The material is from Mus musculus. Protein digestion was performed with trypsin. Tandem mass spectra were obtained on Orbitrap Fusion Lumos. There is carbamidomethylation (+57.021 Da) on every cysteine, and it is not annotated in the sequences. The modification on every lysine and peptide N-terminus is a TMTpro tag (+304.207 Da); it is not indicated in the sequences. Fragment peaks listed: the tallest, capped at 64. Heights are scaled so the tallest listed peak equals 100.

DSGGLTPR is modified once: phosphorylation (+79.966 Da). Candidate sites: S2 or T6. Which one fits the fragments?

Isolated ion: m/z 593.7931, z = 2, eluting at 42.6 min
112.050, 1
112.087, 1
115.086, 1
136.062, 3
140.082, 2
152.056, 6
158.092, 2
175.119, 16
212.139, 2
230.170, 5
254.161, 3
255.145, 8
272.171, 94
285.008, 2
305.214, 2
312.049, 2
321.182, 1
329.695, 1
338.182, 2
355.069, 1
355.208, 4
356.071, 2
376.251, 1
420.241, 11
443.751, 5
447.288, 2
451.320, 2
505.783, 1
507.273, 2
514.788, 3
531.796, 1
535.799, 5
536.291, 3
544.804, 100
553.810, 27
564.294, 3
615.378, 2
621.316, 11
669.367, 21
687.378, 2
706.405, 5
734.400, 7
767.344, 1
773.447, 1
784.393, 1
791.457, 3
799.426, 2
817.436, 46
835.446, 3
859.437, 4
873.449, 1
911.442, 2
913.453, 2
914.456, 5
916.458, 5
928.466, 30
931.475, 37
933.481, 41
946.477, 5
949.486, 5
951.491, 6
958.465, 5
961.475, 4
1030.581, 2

For b3 at 564.294, b4 at 621.316 and b5 at 734.400, T6 gives a match and placement on S2 gives none. The site is T6, and the peptide is written DSGGLT(ph)PR.

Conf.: 99%
Ions assigned:
ion	m/z
precursor-H3PO4++	544.80
y2	272.17
b6-H3PO4	817.44
y7-H3PO4	669.37
y1	175.12
b1	420.24
b4	621.32
y2-NH3	255.15
b5	734.40
a5	706.41
y3-H3PO4	355.21
y2-H2O	254.16
b3	564.29
whole tag	305.21
b2	507.27
y1-NH3	158.09
imm(R-NH3)	112.09
y7	767.34